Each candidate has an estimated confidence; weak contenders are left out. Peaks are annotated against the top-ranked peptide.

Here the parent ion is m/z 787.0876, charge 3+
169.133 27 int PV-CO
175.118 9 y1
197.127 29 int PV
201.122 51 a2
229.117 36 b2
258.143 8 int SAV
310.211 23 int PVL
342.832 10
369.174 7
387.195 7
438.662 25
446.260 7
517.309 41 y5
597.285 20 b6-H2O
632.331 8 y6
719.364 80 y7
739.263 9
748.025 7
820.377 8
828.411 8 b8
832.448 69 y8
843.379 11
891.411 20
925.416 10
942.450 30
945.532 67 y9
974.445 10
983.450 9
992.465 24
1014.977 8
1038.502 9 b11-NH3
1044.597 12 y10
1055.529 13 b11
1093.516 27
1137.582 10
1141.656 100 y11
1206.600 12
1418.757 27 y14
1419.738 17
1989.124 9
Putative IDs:
* DIVESAVNIGGYPVLLSDTAGLR - 99%
Theoretical neutral mass: 2358.2431 Da
Precursor error: -0.9 ppm
Intensity explained: 70%
Bonds covered: 12 of 22
Measured neutral mass: 2358.241 Da
Order not fixed by the main ion series: D1-I2, V3-N8, T19-L22

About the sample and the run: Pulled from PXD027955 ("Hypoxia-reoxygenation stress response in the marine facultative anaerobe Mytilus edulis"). Species sampled: Mytilus edulis. Conditions of this sample: material: digestive gland mitochondria; extract: phosphoprotein enrichment; treatment: hypoxia-reoxygenation (10 min anoxia, 15 min reoxygenation). Digestion was done with trypsin. The instrument was Q Exactive.